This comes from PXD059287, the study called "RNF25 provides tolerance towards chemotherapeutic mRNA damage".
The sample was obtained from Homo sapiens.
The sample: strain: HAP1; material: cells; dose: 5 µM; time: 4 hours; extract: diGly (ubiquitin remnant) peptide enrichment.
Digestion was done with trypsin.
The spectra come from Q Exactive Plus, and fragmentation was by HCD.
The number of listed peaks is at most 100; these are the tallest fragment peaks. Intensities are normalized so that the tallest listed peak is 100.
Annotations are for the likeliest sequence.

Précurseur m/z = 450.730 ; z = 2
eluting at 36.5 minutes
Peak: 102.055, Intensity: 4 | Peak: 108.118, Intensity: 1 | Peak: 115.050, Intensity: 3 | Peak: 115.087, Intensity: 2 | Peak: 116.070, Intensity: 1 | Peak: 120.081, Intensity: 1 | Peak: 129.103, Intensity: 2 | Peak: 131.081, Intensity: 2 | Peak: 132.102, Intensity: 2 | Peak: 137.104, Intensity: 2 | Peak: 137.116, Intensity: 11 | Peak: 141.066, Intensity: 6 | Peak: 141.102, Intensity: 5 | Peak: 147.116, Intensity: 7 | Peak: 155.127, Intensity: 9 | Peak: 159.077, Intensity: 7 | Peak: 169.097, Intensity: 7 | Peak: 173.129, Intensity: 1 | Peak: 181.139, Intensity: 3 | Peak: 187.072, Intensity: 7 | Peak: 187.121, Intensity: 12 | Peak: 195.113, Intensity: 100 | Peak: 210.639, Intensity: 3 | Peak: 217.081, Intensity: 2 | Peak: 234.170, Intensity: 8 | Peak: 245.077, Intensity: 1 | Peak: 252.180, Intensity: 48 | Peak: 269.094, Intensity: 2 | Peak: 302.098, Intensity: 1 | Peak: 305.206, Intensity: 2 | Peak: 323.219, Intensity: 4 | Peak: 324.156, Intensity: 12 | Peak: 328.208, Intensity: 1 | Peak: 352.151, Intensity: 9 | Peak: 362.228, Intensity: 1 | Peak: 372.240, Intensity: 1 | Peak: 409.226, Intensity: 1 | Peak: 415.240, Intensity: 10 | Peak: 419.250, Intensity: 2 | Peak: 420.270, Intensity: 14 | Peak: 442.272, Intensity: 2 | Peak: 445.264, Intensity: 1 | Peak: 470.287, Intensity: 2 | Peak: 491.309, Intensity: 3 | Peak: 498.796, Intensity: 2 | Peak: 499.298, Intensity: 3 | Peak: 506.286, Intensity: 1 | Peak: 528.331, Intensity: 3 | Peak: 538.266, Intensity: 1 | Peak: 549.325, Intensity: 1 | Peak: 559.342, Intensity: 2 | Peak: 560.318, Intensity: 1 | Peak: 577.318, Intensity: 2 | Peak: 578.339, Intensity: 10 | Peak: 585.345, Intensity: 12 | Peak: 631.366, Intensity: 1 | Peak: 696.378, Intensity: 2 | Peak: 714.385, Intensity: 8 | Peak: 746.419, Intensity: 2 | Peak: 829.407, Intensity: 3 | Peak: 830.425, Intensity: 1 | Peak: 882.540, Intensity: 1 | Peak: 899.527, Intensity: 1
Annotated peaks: 181.139 = y1 +R(+6.02), 328.208 = y2 +F, 415.240 = y3 +S, 585.345 = y5 +GI, 714.385 = y6 +E, 829.407 = y7 +D, 187.072 = b2 +AD, 696.378 = y6-H2O, 159.077 = a2, 102.055 = immonium E, 120.081 = immonium F
Match: ADEGISFR(+6.02), 90%
Formula: C32[13C]6H59N11O14
Calculated mass: 899.4444 Da
Protein: Peroxiredoxin-1 (PRDX1, Q06830)
Position in protein: 121-128
Order taken from the database: G4-I5